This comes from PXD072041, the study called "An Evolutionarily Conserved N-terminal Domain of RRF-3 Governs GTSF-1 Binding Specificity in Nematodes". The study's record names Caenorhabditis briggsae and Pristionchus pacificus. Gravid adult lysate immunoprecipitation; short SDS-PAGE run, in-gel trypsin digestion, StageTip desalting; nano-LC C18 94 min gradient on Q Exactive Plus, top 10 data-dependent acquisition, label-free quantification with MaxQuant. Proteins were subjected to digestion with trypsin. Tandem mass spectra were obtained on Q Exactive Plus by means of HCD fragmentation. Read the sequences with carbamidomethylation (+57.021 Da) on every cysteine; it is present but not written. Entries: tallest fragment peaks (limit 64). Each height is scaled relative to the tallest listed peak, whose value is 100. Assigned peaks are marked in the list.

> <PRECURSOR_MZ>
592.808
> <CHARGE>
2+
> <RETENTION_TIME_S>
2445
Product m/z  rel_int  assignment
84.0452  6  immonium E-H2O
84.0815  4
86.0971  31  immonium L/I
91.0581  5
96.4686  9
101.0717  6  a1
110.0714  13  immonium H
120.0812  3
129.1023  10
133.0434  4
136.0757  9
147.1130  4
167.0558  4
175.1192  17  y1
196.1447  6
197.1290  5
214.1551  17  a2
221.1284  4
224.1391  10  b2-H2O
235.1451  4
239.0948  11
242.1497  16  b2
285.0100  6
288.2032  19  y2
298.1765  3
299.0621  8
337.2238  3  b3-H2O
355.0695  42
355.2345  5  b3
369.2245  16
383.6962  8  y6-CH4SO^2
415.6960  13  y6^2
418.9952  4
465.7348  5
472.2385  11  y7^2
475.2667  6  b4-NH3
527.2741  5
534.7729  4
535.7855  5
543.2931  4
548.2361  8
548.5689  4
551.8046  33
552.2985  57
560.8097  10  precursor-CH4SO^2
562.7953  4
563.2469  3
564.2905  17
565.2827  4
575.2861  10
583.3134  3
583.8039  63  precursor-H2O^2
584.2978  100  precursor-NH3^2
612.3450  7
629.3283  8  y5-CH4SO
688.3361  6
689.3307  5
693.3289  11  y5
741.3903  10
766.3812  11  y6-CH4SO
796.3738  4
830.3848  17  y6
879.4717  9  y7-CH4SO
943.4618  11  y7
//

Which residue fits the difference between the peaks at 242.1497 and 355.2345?
Taking the difference yields 113.0848, in agreement with leucine or isoleucine (L/I), residue mass 113.0841.

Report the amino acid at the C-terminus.
R, arginine.

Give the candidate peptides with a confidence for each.
QLLHEM[Oxidation]ELR (secure, 99%)